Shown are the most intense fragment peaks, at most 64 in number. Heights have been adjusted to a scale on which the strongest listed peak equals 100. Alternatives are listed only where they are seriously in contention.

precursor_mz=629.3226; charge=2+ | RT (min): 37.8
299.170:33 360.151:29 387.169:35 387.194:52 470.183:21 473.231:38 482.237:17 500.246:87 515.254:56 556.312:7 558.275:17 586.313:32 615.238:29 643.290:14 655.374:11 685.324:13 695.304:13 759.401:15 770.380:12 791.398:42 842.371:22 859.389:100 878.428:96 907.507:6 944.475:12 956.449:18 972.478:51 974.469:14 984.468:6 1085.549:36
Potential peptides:
1) GPTMLSSGQLIGP 0.80
Precursor neutral mass: 1256.631 Da
Explained peaks:
m/z 387.169: b4
m/z 500.246: b5
m/z 859.389: b9
m/z 972.478: b10
m/z 1085.549: b11
m/z 482.237: b5-H2O
m/z 842.371: b9-NH3
m/z 944.475: a10
m/z 299.170: internal GQL

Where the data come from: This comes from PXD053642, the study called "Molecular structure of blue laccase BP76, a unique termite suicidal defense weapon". The sample originates from Neocapritermes taracua. Experimental condition: material: purified blue laccase BP76 protein; extract: LysC and trypsin digest. The protease here was trypsin. The instrument was timsTOF SCP.